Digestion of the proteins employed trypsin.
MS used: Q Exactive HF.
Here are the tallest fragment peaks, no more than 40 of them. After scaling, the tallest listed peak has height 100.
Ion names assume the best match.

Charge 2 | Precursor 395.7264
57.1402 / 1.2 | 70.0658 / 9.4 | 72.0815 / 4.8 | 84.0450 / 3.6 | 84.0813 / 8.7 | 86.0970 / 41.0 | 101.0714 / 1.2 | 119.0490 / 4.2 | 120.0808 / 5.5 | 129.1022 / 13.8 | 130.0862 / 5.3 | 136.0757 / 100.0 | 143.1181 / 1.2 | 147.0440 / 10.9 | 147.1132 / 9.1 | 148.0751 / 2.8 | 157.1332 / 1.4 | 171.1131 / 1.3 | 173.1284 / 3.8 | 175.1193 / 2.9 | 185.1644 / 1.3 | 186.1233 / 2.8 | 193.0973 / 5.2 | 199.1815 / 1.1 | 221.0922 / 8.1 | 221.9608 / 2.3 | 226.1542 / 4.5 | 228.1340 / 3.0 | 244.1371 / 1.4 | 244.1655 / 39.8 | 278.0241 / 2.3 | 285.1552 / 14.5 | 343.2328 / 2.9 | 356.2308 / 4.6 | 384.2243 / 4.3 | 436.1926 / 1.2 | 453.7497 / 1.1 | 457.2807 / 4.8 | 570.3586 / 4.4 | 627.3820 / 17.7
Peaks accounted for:
- 147.1132: y1+
- 244.1655: y2+
- 343.2328: y3+
- 457.2807: y4+
- 570.3586: y5+
- 627.3820: y6+
- 221.0922: b2+
- 129.1022: y1-H2O+
- 130.0862: y1-NH3+
- 226.1542: y2-H2O+
- 193.0973: a2+
- 143.1181: internal-GI-CO
- 171.1131: internal-GI
- 228.1340: internal-IN
- 285.1552: internal-GIN
- 384.2243: internal-GINV
- 70.0658: imm(P)
- 72.0815: imm(V)
- 84.0813: imm(K-NH3)
- 86.0970: imm(L/I)
- 136.0757: imm(Y)
Candidate: YGINVPK (99%)
Chemical formula: C37H59N9O10
Theoretical neutral mass: 789.4385 Da
Bonds covered: 6 of 6
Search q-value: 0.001
Precursor neutral mass: 789.438 Da
Order not fixed by the main ion series: none